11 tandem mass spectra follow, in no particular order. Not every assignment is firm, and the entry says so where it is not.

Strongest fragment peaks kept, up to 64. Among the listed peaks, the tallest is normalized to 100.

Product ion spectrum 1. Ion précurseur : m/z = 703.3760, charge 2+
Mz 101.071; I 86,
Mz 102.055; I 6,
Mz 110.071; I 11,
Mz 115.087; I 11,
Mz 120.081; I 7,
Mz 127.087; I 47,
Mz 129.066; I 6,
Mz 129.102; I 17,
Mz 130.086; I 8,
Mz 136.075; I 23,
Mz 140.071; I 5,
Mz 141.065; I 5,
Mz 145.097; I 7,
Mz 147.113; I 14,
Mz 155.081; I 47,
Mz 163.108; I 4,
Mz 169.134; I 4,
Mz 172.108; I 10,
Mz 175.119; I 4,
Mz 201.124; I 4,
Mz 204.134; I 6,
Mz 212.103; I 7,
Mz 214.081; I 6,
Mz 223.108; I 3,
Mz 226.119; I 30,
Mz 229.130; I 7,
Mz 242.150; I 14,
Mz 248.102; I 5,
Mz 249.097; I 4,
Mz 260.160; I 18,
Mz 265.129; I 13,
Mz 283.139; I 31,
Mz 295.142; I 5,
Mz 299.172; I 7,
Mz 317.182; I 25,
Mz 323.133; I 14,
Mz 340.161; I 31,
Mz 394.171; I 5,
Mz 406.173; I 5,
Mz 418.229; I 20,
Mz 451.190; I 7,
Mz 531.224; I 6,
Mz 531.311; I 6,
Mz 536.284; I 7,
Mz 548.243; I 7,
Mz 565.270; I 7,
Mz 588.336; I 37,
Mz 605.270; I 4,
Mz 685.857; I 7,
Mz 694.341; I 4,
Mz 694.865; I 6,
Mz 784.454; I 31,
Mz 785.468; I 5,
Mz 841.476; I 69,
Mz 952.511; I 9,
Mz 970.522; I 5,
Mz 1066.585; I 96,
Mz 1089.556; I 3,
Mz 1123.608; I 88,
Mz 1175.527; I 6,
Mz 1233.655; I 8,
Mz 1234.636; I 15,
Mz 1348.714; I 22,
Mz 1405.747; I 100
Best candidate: GPQGPQGPVGLTGP(ox)K (prob. 0.75)
Assignments:
101.071: immonium Q
127.087: a2
129.102: y1-H2O
130.086: y1-NH3
147.113: y1
155.081: b2
226.119: int(PQ)
242.150: y2-H2O
260.160: y2
265.129: b3-H2O
283.139: b3
299.172: y3-H2O
317.182: y3
323.133: b4-NH3
340.161: b4
418.229: y4
531.311: y5
536.284: int(PQGPVG)
548.243: b6-NH3
565.270: b6
588.336: y6
605.270: b7-NH3
694.865: prec-NH3^2
784.454: y8
841.476: y9
952.511: y10-NH3
1066.585: y11
1089.556: b12
1123.608: y12
1233.655: y13-H2O
1234.636: y13-NH3
1348.714: y14
1405.747: prec

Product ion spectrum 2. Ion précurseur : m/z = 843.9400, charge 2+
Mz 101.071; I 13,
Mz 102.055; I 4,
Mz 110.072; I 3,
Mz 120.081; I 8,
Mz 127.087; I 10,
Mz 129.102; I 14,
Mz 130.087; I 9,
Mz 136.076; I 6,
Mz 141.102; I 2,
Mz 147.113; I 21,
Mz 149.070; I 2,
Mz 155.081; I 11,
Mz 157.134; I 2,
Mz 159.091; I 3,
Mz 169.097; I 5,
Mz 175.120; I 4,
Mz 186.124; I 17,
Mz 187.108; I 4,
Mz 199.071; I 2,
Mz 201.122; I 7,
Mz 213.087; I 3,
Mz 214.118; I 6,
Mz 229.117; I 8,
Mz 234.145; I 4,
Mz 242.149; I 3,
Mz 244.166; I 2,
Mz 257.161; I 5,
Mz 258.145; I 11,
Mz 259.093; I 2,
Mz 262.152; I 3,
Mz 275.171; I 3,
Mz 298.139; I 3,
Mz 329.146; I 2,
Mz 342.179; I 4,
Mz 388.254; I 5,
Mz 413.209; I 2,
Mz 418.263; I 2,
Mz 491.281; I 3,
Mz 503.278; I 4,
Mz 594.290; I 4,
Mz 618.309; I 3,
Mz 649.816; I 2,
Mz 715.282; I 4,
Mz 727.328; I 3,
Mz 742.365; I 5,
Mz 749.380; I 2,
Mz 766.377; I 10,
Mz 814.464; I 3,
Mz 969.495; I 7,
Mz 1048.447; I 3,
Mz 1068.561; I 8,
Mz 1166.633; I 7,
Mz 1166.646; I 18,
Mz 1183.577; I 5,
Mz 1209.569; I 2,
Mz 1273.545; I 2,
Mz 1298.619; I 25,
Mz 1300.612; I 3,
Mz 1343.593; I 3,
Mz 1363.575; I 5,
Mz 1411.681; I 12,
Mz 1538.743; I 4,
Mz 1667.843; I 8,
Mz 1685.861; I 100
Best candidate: VEIERDNLVDDLQK picked at isotope +1 (prob. 0.99)
Chemical formula: C71H120N20O27; Calculated monoisotopic mass: 1684.8632 Da
Assignments:
101.071: immonium Q
102.055: immonium E
129.102: y1-H2O
130.087: y1-NH3
147.113: y1
201.122: a2
229.117: b2
257.161: y2-H2O
258.145: y2-NH3
275.171: y2
388.254: y3
503.278: y4
618.309: y5
649.816: b11^2
742.365: b6
969.495: b8
1068.561: b9
1183.577: b10
1298.619: b11
1411.681: b12
1685.861: prec

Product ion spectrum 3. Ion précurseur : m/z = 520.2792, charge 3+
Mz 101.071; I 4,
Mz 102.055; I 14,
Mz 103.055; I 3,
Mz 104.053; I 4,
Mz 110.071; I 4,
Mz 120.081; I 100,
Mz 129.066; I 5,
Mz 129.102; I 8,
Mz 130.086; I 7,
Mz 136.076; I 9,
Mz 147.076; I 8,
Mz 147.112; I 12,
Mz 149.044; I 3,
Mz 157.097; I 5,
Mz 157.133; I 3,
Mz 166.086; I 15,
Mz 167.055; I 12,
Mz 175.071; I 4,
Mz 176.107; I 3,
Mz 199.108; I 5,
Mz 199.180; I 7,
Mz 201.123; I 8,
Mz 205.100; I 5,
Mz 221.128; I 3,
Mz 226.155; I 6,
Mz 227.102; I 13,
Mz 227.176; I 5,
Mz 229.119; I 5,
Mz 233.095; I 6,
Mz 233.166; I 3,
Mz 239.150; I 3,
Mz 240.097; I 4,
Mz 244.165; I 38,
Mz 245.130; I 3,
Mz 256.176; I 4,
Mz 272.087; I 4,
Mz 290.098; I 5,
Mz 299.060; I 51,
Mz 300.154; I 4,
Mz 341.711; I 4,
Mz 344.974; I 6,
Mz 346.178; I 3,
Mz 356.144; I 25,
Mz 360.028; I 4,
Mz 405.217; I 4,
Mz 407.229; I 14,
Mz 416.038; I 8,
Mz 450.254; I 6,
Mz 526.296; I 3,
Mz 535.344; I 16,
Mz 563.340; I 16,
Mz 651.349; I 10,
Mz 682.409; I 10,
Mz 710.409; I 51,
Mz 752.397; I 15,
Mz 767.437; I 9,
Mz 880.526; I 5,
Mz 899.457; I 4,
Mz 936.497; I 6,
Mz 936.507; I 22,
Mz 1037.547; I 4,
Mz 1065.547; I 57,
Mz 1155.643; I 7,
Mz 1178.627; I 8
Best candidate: SSDLAGFILQHLEK picked at isotope +1 (prob. 0.80)
Assignments:
101.071: immonium Q
102.055: immonium E
110.071: immonium H
120.081: immonium F
129.102: y1-H2O
130.086: y1-NH3
147.076: a2
147.112: y1
175.071: b2
272.087: b3-H2O
290.098: b3
300.154: int(DLA)
526.296: y4
767.437: y6
880.526: y7
1155.643: y10

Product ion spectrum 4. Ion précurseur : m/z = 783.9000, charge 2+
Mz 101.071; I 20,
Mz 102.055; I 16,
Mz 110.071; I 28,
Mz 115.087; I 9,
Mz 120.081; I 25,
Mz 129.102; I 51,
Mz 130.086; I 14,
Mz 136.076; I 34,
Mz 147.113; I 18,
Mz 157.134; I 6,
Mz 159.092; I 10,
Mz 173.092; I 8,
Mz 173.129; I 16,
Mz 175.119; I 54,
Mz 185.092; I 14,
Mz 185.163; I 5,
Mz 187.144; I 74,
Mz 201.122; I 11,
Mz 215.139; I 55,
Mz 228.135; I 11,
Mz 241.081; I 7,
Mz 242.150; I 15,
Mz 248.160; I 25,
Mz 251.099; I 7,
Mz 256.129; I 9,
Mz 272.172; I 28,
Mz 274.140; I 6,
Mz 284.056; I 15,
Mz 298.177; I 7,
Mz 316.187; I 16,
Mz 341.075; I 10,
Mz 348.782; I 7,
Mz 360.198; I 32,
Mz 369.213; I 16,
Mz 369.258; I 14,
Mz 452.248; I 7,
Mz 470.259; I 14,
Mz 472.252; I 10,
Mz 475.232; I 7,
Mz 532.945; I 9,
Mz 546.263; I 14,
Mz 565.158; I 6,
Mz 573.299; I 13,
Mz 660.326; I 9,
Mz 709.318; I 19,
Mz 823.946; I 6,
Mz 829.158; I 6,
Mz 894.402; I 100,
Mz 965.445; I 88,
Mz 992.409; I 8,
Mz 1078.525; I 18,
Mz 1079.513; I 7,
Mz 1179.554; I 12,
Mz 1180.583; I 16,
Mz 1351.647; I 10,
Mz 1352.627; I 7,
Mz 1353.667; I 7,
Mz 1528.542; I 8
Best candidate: TITATLAGQYADGQR picked at isotope +1 (prob. 0.99)
Chemical formula: C66H108N20O24; Calculated monoisotopic mass: 1564.7845 Da
Assignments:
101.071: immonium Q
136.076: immonium Y
173.092: int(TA)
175.119: y1
187.144: a2
215.139: b2
242.150: int(LAG)
256.129: int(TAT-H2O)
274.140: int(TAT)
298.177: b3-H2O
316.187: b3
360.198: y3
369.213: b4-H2O
470.259: b5-H2O
475.232: y4
546.263: y5
709.318: y6
894.402: y8
965.445: y9
1078.525: y10
1351.647: y13

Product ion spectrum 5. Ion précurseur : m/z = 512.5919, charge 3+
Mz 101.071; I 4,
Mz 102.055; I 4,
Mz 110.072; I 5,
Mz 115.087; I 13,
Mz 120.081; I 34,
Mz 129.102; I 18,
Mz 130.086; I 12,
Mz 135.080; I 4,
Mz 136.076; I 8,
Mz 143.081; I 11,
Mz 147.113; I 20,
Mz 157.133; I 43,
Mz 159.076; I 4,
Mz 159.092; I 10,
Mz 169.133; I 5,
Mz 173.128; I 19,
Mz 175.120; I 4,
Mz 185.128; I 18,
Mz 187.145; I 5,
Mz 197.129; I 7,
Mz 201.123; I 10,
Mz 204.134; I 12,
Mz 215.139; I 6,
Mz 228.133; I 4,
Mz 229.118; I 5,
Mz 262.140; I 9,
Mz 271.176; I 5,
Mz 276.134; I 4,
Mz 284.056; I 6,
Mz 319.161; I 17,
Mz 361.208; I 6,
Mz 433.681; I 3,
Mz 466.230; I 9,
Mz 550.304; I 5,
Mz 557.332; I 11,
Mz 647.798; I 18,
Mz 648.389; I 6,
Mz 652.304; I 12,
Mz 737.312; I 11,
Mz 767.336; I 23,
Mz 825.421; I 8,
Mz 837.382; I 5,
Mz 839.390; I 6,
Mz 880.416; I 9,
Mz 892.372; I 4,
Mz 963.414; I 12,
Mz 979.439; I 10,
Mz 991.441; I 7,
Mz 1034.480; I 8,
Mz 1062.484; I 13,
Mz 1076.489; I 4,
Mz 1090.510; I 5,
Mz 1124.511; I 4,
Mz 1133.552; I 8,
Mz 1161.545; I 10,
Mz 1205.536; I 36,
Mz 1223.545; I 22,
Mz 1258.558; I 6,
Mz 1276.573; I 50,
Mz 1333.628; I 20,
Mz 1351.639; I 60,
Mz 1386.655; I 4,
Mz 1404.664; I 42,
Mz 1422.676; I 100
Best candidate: IAGGLASELEPVVDK + a calcium ion in place of two protons (+37.947 Da) (site open) (prob. 0.90)
Assignments:
102.055: immonium E
129.102: y1-H2O
130.086: y1-NH3
147.113: y1
157.133: a2
159.076: int(AS)
169.133: int(PV-CO)
185.128: b2
197.129: int(PV)
228.133: int(GGL)
262.140: y2
361.208: y3
557.332: y5
737.312: b8
979.439: b10
1076.489: b11
1124.511: y10
1333.628: y13-H2O
1351.639: y13
1404.664: y14-H2O
1422.676: y14

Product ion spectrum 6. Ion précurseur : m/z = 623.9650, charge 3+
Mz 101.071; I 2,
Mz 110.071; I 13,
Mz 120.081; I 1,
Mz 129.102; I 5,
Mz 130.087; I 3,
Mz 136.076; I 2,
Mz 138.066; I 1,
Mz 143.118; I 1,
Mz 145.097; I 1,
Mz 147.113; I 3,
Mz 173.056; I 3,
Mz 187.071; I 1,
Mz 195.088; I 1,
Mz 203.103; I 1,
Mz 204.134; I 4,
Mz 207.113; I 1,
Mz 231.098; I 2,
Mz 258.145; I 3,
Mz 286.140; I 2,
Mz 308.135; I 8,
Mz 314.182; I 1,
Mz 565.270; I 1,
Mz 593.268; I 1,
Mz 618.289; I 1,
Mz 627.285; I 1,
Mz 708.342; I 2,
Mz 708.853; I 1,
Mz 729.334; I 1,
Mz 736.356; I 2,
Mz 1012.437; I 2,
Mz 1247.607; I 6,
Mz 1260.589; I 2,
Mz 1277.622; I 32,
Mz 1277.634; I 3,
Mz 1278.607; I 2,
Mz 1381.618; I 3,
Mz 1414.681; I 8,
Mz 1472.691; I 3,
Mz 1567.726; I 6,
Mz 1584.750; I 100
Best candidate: DGLP(ox)GHP(ox)GQRGETGFQGK (prob. 0.40)
Assignments:
101.071: immonium Q
110.071: immonium H
120.081: immonium F
129.102: y1-H2O
130.087: y1-NH3
147.113: y1
173.056: b2
187.071: int(GE)
195.088: int(GH)
203.103: int(ET-CO)
204.134: y2
231.098: int(ET)
258.145: a3
286.140: b3
308.135: int(P(ox)GH)
314.182: y3-H2O
565.270: a6
593.268: b6
618.289: prec-NH3^3
736.356: y14^2
1260.589: y12-NH3
1277.622: y12
1414.681: y13
1567.726: y15-NH3
1584.750: y15

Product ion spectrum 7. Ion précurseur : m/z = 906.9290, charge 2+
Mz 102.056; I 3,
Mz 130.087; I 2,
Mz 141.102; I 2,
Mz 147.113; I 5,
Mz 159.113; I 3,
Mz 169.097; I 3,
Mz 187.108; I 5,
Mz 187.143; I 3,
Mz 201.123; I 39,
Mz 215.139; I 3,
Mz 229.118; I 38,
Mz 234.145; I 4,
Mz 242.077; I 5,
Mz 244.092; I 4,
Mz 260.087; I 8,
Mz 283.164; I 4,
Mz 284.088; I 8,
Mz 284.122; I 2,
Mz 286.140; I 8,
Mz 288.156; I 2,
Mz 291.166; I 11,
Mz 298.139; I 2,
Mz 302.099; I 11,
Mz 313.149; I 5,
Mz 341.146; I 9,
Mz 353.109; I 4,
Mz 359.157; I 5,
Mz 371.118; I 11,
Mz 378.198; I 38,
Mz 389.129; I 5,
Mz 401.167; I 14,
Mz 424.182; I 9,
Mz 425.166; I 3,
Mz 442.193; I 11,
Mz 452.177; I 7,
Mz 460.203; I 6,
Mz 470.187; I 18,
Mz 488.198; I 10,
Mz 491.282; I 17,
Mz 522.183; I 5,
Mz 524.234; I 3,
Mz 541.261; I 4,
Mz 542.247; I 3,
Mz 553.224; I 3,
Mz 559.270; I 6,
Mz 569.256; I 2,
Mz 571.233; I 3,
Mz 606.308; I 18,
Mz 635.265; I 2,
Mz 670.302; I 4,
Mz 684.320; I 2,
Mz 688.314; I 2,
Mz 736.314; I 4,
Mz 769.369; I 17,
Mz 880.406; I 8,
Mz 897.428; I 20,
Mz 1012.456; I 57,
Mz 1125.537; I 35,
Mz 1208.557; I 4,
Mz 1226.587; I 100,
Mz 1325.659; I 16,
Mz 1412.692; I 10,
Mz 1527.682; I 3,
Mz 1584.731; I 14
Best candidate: VEGDSVTLDQYDISGSK (prob. 0.75)
Assignments:
102.056: immonium E
130.087: y1-NH3
147.113: y1
159.113: int(SV-CO)
169.097: int(SV-H2O)
187.108: int(SV)
187.143: int(TL-CO)
201.123: a2
215.139: int(TL)
229.118: b2
234.145: y2
242.077: int(GDS-H2O)
244.092: int(DQ)
260.087: int(GDS)
284.088: int(EGD-H2O)
286.140: b3
288.156: int(SVT)
291.166: y3
302.099: int(EGD)
359.157: int(GDSV)
378.198: y4
389.129: int(EGDS)
401.167: b4
460.203: a5
470.187: b5-H2O
488.198: b5
491.282: y5
522.183: int(DQYD)
569.256: b6-H2O
606.308: y6
670.302: b7-H2O
688.314: b7
769.369: y7
880.406: y8-NH3
897.428: y8
1012.456: y9
1125.537: y10
1226.587: y11
1325.659: y12
1412.692: y13
1584.731: y15

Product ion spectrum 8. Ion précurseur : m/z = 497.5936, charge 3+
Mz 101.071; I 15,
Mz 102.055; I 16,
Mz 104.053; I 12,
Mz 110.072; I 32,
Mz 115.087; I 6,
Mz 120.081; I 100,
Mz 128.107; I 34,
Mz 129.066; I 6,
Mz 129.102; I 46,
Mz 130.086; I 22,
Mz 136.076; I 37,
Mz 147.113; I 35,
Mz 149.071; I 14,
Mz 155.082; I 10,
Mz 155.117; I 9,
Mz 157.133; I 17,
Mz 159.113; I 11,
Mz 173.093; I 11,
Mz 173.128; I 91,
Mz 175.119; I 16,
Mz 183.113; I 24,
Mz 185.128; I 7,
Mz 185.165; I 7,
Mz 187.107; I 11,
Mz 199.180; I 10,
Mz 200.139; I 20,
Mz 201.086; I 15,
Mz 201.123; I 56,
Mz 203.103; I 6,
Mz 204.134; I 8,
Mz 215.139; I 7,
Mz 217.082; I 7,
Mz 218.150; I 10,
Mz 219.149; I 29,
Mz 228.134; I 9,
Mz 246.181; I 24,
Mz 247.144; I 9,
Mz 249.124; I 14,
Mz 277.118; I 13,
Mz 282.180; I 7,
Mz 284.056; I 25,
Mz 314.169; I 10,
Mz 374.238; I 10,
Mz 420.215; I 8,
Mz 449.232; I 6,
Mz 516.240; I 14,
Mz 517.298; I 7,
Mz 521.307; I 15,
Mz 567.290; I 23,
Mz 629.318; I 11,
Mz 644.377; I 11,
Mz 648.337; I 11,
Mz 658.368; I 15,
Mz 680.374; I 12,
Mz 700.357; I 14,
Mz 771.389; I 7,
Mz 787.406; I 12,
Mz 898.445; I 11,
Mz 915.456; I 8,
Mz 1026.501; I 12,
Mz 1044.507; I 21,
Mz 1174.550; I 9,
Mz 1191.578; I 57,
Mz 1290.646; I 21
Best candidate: RTEEIAAAMIADAK picked at isotope +1 (prob. 0.99)
Chemical formula: C62H108N18O22S; Calculated monoisotopic mass: 1488.7606 Da
Assignments:
102.055: immonium E
104.053: immonium M
129.102: y1-H2O
130.086: y1-NH3
147.113: y1
200.139: y2-H2O
201.123: y2-NH3
218.150: y2
516.240: b4
517.298: y5
629.318: b5
648.337: y6
700.357: b6
771.389: b7

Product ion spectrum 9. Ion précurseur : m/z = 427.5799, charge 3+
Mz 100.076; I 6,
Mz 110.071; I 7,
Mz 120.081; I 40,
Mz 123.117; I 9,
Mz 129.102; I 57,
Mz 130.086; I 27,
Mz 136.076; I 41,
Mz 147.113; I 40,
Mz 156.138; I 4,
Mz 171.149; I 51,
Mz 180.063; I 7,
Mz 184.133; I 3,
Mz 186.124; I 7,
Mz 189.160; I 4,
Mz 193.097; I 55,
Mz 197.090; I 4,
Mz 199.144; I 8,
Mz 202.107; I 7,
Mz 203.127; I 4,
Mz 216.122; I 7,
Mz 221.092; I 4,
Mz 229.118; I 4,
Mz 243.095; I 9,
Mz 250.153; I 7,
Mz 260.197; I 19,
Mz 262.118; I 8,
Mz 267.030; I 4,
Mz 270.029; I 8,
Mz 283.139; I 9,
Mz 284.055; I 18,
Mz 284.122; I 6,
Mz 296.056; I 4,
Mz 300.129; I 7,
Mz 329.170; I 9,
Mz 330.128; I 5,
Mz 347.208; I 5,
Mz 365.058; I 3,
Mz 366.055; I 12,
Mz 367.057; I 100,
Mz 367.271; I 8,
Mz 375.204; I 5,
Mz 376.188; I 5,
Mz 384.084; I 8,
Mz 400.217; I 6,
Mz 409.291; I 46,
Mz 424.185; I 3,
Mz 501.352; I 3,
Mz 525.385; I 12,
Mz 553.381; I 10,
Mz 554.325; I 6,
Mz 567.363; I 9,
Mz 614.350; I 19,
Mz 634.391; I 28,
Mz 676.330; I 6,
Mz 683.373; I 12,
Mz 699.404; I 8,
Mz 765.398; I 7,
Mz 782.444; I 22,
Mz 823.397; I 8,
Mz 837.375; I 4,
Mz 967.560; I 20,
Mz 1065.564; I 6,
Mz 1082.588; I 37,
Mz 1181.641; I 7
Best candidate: VVN(deam)GKVEFFLK (prob. 0.99)
Chemical formula: C62H97N13O16; Calculated monoisotopic mass: 1279.7176 Da; Error: +0.2 ppm
Assignments:
120.081: immonium F
129.102: y1-H2O
130.086: y1-NH3
147.113: y1
171.149: a2
199.144: b2
260.197: y2
376.188: int(VEF)
400.217: int(VN(deam)GK)
424.185: int(EFF)
683.373: y5
782.444: y6
967.560: y8
1065.564: y9-NH3
1082.588: y9

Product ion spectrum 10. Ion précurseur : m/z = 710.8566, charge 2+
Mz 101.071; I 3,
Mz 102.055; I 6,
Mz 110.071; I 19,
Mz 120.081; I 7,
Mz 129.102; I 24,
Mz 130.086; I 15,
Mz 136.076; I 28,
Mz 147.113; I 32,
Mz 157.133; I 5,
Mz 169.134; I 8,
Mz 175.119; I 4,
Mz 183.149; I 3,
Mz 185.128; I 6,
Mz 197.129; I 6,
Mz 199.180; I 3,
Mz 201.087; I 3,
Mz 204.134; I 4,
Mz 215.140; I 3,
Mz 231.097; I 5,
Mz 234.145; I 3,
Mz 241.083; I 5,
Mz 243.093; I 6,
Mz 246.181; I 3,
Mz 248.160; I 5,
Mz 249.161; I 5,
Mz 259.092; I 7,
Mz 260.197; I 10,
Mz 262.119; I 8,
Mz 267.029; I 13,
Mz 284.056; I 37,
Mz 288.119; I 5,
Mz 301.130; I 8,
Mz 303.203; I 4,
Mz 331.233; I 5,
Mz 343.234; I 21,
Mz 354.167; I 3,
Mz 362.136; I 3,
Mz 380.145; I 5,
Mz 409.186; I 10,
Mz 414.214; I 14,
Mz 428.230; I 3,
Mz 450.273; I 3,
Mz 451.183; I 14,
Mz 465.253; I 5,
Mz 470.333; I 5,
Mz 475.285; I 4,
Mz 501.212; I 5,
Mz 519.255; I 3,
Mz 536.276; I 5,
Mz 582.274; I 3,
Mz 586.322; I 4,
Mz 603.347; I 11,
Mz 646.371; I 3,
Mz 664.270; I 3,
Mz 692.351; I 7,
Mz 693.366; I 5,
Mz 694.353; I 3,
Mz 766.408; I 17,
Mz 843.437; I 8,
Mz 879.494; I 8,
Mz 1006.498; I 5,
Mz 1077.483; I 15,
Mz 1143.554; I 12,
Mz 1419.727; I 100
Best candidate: LYHYHFTDPVK picked at isotope +1 (prob. 0.99)
Chemical formula: C69H94N16O17; Calculated monoisotopic mass: 1418.6983 Da
Assignments:
110.071: immonium H
120.081: immonium F
129.102: y1-H2O
130.086: y1-NH3
136.076: immonium Y
147.113: y1
246.181: y2
249.161: a2
343.234: y3
414.214: b3
501.212: int(HFTD)
843.437: y7
1006.498: y8
1077.483: b8
1143.554: y9

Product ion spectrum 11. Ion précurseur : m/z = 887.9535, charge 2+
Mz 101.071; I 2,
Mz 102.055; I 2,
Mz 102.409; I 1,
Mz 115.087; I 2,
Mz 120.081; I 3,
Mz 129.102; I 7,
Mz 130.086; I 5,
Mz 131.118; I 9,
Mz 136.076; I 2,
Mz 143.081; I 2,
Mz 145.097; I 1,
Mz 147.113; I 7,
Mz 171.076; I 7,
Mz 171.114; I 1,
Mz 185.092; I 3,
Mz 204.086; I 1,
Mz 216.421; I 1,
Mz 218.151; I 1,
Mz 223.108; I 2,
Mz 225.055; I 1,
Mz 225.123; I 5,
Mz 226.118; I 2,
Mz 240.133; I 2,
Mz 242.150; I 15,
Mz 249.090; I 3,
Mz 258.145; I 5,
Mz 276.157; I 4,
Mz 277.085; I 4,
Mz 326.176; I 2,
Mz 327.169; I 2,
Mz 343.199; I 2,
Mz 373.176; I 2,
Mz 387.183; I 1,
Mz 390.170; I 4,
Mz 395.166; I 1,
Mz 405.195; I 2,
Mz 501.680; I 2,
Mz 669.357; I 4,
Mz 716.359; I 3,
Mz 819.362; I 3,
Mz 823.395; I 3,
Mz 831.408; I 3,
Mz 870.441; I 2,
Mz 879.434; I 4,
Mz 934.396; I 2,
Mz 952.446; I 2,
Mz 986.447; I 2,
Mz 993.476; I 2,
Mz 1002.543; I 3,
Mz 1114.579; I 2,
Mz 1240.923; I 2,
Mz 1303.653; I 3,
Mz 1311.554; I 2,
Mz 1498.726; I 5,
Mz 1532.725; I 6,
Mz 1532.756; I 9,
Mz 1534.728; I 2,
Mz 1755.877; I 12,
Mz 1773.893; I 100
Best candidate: LQTENGELSRQLEEK picked at isotope +1 (prob. 0.90)
Chemical formula: C73H124N22O29; Calculated monoisotopic mass: 1772.8905 Da
Assignments:
101.071: immonium Q
102.055: immonium E
129.102: y1-H2O
130.086: y1-NH3
147.113: y1
225.123: b2-NH3
242.150: b2
258.145: y2-H2O
276.157: y2
326.176: b3-NH3
343.199: b3
387.183: y3-H2O
405.195: y3
716.359: y12^2
1002.543: y8
1114.579: y9-NH3
1498.726: b13
1532.756: y13
1773.893: prec

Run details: Taxon: Danio rerio. Enzyme: trypsin. Run on Q Exactive. The software merged each recognised isotope cluster into one peak at charge 1.